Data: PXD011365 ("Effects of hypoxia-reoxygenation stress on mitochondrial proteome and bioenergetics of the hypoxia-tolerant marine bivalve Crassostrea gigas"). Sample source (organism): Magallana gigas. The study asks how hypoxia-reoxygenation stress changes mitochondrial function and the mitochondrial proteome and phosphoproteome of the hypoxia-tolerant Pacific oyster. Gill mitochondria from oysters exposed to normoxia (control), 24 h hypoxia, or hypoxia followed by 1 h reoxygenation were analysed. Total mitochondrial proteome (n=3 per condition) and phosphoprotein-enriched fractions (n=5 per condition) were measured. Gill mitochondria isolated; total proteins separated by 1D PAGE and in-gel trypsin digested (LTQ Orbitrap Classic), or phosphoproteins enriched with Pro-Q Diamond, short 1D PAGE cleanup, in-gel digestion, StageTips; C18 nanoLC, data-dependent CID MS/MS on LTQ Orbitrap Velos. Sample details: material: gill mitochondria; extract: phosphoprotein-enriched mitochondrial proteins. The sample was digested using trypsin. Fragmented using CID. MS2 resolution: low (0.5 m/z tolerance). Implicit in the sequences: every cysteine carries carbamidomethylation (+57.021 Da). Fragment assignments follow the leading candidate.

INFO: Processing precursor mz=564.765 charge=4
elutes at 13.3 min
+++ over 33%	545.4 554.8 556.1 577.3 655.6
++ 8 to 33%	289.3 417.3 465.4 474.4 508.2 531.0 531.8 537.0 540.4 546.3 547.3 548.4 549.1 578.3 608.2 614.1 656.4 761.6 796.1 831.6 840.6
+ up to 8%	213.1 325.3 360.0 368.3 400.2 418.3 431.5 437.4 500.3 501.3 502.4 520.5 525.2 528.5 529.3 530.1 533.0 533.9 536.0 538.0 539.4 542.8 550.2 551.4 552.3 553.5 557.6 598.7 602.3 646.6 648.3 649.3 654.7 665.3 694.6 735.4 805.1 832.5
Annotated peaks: 417.3 (y4); 577.3 (y5); 289.3 (y5(2+)); 648.3 (y6); 735.4 (y7); 474.4 (y9(2+)); 655.6 (b12(2+)); 761.6 (b14(2+)); 508.2 (b14(3+)); 840.6 (b16(2+)); 614.1 (b17(3+)); 796.1 (b15-H2O(2+)); 831.6 (b16-H2O(2+)); 418.3 (y4+i); 578.3 (y5+i); 649.3 (y6+i)
Interpretation: TSSQKPHSLQTNPDSACGNAR
Estimated confidence: 0.99
Lower-ranked matches: none in contention
Theoretical neutral mass: 2255.0349 Da
Bond coverage: 5 of 20
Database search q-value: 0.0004
Precursor neutral mass: 2255.031 Da